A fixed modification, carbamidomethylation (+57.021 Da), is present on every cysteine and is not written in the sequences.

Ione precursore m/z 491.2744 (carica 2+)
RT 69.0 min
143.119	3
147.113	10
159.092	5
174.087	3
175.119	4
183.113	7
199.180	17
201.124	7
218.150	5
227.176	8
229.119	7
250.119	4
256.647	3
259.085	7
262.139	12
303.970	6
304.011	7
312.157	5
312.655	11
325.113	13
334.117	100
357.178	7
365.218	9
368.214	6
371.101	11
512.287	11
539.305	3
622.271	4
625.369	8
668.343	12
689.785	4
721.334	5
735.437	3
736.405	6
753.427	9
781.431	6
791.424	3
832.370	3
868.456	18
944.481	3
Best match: LDQIFFAK
ID confidence: high
Mods: none; Calculated monoisotopic mass: 980.5331 Da; Precursor neutral mass: 980.534 Da
Peaks accounted for: 147.113 [y1+ +K] | 218.150 [y2+ +A] | 365.218 [y3+ +F] | 512.287 [y4+ +F] | 256.647 [y4++] | 625.369 [y5+ +I] | 753.427 [y6+ +Q] | 868.456 [y7+ +D] | 229.119 [b2+ +LD] | 357.178 [b3+ +Q] | 736.405 [y6-NH3+] | 201.124 [a2+]

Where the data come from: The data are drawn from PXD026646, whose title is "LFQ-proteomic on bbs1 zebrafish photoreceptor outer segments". Species sampled: Danio rerio. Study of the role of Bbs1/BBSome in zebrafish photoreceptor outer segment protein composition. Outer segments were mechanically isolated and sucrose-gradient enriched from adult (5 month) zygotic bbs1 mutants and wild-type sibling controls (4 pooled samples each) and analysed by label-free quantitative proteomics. Proteins were digested with trypsin. Acquired on Q Exactive HF with HCD.